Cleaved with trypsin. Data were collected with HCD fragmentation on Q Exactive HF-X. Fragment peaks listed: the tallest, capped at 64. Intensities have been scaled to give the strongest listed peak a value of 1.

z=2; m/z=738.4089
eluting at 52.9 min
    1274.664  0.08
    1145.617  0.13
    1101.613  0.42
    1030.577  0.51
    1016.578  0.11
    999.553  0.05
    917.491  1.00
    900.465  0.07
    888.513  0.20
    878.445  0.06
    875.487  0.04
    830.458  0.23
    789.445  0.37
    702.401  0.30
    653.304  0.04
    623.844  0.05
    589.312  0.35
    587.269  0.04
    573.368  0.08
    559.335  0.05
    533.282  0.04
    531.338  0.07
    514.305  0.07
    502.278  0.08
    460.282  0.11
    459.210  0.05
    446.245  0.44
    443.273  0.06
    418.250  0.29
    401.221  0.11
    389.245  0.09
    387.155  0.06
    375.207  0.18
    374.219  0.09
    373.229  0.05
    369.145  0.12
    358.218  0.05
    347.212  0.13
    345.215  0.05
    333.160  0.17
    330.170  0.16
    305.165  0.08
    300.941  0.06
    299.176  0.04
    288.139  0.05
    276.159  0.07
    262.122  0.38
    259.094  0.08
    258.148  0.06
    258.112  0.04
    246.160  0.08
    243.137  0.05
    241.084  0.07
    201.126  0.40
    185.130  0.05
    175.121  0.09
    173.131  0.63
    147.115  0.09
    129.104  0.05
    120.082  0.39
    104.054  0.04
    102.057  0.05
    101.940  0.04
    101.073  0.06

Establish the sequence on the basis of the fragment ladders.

A neutral mass of 1474.803 Da follows from the precursor at m/z 738.4089 with charge 2+.

We read the y series from the C-terminus, starting from water plus a proton (19.018):
y1 175.121: +156.103 = R
y2 246.160: +71.039 = A
y3 374.219: +128.059 = Q
y4 502.278: +128.059 = Q
y5 589.312: +87.034 = S
y6 702.401: +113.089 = L/I
y7 830.458: +128.057 = Q
y8 917.491: +87.033 = S
y9 1030.577: +113.086 = L/I
y10 1101.613: +71.036 = A
From the end of the y ladder to the whole peptide (MH+): 374.20 = a stretch of undetermined residues

b series from the N-terminal end, starting value H+ (1.007):
b 262.122: +261.115 = a gap that could be F + N
b 375.207: +113.085 = L/I
b 446.245: +71.038 = A
b 559.335: +113.090 = L/I

Together the steps give <261.115>LALSQLSQQAR, with each open stretch written as its mass. Read L as L or I.

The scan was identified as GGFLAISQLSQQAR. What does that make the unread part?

261.115: GGF, 261.111 by calculation
Calculated mass 1474.789 Da; observed 1474.803 Da.

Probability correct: 99%
Ions assigned: {"imm(Q)": 101.073, "imm(F)": 120.082, "internal-IS-CO": 173.131, "y1": 175.121, "internal-LA": 185.130, "internal-IS": 201.126, "y2": 246.160, "b3": 262.122, "a4": 347.212, "y3": 374.219, "b4": 375.207, "a5": 418.250, "b5": 446.245, "y4": 502.278, "a6": 531.338, "b6": 559.335, "y5": 589.312, "y6": 702.401, "y7": 830.458, "y8-NH3": 900.465, "y8": 917.491, "y9": 1030.577, "y10": 1101.613}